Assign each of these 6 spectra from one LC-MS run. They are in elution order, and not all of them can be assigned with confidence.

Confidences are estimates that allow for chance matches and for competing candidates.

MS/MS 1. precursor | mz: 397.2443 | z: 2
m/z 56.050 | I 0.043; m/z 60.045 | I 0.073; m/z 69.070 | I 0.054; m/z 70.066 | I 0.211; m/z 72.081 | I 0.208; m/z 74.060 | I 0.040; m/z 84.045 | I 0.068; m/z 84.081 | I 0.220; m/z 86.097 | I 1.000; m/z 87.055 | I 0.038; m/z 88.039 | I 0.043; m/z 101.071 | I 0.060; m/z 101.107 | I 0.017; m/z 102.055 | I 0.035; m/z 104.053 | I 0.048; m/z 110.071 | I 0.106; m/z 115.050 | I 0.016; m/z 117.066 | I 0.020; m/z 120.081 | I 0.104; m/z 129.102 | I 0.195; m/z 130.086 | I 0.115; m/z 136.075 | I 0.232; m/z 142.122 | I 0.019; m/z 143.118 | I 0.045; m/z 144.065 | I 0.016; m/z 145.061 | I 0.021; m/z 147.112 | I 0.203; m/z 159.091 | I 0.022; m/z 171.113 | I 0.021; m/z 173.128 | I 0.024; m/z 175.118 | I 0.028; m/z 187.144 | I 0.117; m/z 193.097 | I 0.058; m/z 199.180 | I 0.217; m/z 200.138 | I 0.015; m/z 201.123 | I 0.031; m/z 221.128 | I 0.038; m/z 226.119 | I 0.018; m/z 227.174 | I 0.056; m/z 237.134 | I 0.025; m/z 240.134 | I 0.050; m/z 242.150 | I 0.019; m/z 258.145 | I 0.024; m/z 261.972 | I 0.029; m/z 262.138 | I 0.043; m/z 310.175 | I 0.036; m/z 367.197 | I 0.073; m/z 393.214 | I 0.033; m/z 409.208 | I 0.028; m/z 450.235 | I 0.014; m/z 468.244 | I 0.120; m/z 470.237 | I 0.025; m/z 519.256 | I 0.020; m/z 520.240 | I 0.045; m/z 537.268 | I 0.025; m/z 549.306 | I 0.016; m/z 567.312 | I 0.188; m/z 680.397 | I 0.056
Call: IIVTGYK - fairly confident
Error: -0.6 ppm
Order not fixed by the main ion series: none
Ion assignments: {"imm. V": 72.081, "imm. T": 74.060, "imm. K-NH3": 84.081, "imm. L/I": 86.097, "imm. K": 101.107, "y(1)-H2O": 129.102, "y(1)-NH3": 130.086, "imm. Y": 136.075, "y(1)": 147.112, "internal-VT-CO": 173.128, "a(2)": 199.180, "internal-VT": 201.123, "b(2)": 227.174, "internal-VTG-H2O": 240.134, "internal-VTG": 258.145, "y(2)": 310.175, "y(3)": 367.197, "y(4)-H2O": 450.235, "y(4)": 468.244, "y(5)-H2O": 549.306, "y(5)": 567.312, "y(6)": 680.397}

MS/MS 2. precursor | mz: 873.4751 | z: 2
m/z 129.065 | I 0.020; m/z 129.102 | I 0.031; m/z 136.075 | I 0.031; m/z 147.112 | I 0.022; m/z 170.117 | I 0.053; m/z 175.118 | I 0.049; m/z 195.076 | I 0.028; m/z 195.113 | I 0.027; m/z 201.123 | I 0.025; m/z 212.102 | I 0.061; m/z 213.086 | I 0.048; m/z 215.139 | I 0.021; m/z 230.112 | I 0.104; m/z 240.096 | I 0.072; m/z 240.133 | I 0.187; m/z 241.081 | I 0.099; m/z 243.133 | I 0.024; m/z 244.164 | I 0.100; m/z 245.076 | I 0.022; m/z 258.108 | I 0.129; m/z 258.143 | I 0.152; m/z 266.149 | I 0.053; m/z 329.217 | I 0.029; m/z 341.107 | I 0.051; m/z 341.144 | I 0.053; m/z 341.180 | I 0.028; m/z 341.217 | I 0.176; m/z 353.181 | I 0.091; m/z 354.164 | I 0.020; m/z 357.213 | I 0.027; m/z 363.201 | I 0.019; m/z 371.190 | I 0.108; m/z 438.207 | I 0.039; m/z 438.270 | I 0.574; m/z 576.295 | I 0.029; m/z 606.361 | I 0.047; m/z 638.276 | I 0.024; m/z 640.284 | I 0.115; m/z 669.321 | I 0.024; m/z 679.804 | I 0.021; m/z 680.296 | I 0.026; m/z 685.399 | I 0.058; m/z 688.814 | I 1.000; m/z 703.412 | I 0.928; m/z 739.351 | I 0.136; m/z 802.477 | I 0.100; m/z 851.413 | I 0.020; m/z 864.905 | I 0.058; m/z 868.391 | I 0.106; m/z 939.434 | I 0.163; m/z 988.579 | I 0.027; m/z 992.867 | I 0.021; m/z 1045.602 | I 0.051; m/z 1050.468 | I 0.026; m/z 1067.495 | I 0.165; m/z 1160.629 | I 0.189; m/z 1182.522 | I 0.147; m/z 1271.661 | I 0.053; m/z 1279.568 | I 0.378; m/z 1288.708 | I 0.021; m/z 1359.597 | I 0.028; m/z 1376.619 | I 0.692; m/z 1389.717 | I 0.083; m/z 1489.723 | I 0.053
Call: none found
Part of the spectrum fits: QELPPDQAEYC(+57.02)IQR [z=2] - y(1) 175.118, b(2) 258.108, b(3) 371.190, y(4) 576.295, y(5) 739.351, y(7) 939.434, y(8) 1067.495, y(9) 1182.522, y(10) 1279.568, y(11) 1376.619

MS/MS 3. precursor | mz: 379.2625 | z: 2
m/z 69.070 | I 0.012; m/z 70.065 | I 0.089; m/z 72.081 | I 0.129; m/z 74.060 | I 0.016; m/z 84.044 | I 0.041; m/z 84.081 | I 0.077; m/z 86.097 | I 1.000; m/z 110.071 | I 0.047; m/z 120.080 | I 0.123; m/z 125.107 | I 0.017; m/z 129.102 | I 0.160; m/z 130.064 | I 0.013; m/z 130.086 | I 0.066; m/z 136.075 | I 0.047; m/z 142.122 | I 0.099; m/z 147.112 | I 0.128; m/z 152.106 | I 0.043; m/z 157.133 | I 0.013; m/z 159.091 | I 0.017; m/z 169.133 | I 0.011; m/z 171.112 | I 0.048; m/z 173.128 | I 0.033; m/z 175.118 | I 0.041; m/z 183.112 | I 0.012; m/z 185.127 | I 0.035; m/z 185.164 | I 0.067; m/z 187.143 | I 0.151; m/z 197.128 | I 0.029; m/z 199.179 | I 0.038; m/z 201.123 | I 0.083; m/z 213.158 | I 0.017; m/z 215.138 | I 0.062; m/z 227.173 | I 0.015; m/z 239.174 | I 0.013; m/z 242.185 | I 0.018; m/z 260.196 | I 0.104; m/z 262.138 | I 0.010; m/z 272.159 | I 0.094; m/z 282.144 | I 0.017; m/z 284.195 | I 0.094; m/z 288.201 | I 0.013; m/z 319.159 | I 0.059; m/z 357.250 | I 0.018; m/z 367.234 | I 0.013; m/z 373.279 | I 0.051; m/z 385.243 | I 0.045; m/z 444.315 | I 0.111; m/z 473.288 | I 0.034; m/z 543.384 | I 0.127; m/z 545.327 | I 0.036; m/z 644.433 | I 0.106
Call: LTVALLK - fairly confident
Error: -0.6 ppm
Order not fixed by the main ion series: none
Ion assignments: {"imm. V": 72.081, "imm. T": 74.060, "imm. K-NH3": 84.081, "imm. L/I": 86.097, "y(1)-H2O": 129.102, "y(1)-NH3": 130.086, "y(1)": 147.112, "internal-AL-CO": 157.133, "internal-VA": 171.112, "internal-TV-CO": 173.128, "internal-TV-H2O": 183.112, "internal-AL": 185.127, "a(2)": 187.143, "b(2)-H2O": 197.128, "internal-LL-CO": 199.179, "internal-TV": 201.123, "b(2)": 215.138, "internal-LL": 227.173, "y(2)-H2O": 242.185, "y(2)": 260.196, "internal-TVA": 272.159, "internal-VAL": 284.195, "a(4)": 357.250, "b(4)-H2O": 367.234, "y(3)": 373.279, "b(4)": 385.243, "y(4)": 444.315, "y(5)": 543.384, "y(6)": 644.433}

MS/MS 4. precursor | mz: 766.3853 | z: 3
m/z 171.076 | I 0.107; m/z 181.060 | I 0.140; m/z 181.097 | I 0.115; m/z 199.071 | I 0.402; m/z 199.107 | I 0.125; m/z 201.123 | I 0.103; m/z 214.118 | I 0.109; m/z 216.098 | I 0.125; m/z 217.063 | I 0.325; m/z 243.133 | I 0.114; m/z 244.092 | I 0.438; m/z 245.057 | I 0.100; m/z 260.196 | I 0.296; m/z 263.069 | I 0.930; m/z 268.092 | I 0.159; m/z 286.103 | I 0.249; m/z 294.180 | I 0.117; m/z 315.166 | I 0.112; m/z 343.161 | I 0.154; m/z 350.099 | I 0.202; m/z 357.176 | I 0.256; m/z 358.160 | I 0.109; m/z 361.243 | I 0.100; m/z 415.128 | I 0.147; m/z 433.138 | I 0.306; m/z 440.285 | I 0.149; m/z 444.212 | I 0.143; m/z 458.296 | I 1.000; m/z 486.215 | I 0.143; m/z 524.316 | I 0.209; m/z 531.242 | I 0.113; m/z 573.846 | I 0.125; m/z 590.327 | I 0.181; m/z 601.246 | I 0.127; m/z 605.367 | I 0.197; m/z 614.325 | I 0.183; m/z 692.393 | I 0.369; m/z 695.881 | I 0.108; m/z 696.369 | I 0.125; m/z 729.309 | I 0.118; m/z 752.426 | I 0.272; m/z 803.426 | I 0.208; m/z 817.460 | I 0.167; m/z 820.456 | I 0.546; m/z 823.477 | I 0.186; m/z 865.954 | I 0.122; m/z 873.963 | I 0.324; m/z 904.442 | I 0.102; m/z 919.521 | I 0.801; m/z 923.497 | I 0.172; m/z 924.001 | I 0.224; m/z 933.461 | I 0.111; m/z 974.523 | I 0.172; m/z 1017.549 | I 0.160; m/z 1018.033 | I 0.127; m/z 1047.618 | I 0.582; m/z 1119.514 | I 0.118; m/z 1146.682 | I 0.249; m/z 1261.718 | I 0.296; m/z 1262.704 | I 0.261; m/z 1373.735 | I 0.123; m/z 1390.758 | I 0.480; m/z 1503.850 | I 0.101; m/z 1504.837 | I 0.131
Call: unassigned

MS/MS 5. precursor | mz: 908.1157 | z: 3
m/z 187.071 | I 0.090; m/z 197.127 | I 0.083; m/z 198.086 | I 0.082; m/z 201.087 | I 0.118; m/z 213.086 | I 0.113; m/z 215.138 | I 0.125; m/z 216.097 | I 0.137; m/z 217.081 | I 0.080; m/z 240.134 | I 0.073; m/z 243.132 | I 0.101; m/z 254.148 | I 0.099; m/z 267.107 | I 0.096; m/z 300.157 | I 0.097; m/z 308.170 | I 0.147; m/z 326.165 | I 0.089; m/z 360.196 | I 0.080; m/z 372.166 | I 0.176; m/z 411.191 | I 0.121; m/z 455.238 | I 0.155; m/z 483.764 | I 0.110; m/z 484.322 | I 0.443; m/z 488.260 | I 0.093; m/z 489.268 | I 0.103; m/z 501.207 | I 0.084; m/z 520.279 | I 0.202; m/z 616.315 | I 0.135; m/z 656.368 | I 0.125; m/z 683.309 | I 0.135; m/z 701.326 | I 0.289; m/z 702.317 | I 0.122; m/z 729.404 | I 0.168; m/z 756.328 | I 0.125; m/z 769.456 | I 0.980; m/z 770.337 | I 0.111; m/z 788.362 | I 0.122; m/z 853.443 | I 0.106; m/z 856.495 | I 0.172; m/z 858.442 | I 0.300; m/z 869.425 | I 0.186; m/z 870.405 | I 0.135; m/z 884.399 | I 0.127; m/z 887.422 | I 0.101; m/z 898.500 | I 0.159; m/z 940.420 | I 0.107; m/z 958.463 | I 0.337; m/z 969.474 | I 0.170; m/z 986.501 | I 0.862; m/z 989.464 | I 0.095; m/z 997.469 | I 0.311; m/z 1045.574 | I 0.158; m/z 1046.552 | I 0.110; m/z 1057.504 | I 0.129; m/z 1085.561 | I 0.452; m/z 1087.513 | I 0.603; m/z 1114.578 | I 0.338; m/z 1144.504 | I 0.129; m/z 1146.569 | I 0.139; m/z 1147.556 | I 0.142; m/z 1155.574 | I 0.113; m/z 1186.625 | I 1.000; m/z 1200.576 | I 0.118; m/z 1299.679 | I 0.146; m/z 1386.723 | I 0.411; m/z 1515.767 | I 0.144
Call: no peptide assigned

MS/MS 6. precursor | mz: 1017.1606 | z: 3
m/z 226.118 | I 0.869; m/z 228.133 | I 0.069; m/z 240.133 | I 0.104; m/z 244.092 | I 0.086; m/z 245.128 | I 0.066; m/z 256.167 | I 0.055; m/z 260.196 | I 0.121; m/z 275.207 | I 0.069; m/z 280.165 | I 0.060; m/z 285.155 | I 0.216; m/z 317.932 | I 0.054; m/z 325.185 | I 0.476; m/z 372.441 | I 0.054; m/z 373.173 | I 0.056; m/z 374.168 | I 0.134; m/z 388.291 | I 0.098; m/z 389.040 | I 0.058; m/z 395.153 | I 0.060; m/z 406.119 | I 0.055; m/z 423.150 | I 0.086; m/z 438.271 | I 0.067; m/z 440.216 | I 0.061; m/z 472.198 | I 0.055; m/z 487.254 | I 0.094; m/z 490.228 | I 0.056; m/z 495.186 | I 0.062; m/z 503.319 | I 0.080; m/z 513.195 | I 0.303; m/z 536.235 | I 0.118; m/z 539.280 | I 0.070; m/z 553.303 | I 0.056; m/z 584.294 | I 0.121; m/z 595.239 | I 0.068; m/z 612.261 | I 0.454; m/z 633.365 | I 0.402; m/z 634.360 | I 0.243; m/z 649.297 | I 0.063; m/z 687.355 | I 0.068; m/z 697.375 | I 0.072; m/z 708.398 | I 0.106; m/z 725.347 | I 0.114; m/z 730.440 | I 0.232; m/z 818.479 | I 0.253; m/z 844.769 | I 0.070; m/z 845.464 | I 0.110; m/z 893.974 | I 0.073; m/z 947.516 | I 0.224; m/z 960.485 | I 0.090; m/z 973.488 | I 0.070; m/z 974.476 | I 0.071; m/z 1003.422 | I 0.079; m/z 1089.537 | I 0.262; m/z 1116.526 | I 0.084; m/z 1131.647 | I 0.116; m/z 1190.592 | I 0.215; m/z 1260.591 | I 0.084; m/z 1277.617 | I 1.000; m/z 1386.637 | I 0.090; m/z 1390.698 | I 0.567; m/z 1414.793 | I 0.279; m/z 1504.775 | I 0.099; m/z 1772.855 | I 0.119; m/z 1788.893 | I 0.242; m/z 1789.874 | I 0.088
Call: unidentified
Part of the spectrum fits: IGEGQVIMNC(+57.02)C(+57.02)TGGDWGEEEKADIPSVIAEGKPFEIK [z=4] - y(2) 260.196, y(5) 633.365, y(7) 818.479, y(8) 947.516, y(10) 1131.647, y(13) 1414.793

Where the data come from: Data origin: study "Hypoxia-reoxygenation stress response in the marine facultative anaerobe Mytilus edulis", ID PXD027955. Source species: Mytilus edulis. Recorded for this sample: material: digestive gland mitochondria; extract: phosphoprotein enrichment; treatment: normoxic control. Proteins were digested with trypsin. The mass spectrometer was Q Exactive.